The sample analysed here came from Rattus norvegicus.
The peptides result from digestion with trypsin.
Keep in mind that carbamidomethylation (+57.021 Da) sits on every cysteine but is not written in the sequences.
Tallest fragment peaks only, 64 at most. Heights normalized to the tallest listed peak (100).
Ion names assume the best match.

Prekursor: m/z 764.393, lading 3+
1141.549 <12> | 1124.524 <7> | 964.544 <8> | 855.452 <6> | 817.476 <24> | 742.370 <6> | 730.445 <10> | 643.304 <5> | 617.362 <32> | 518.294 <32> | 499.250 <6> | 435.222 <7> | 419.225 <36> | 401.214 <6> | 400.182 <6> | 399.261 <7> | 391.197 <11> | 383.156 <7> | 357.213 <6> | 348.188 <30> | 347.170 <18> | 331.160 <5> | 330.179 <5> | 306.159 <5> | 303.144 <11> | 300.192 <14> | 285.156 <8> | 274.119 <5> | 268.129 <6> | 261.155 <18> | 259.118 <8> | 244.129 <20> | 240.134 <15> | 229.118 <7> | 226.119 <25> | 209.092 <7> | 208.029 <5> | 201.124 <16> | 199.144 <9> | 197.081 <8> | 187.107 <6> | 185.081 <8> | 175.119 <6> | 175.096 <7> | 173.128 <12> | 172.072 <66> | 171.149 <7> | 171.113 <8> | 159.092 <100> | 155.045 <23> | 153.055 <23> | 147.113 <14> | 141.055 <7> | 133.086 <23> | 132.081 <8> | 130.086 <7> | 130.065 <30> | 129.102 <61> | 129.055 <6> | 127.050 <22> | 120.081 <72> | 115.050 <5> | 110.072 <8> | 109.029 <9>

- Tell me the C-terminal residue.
  Lysine [K].

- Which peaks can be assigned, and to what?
  147.113: y1 +K, 261.155: y2 +N, 348.188: y3 +S, 419.225: y4 +A, 518.294: y5 +V, 617.362: y6 +V, 730.445: y7 +I, 817.476: y8 +S, 964.544: y9 +F, 172.072: b2 +GN, 285.156: b3 +L, 400.182: b4 +D, 499.250: b5 +V, 742.370: b7 +DK, 855.452: b8 +L, 1141.549: b11 +NGD, 129.102: y1-H2O, 130.086: y1-NH3, 244.129: y2-NH3, 330.179: y3-H2O, 331.160: y3-NH3, 401.214: y4-H2O, 357.213: y7-NH3++, 155.045: b2-NH3, 268.129: b3-NH3, 383.156: b4-NH3, 1124.524: b11-NH3, 171.113: internal VA, 171.149: internal VV-CO, 173.128: internal SI-CO, 199.144: internal VV, 201.124: internal SI, 229.118: internal LD, 300.192: internal SIV, 399.261: internal SIVV, 120.081: imm F, 159.092: imm W

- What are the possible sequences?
  GNLDVDKLNGDWFSIVVASNK (confidence 99%)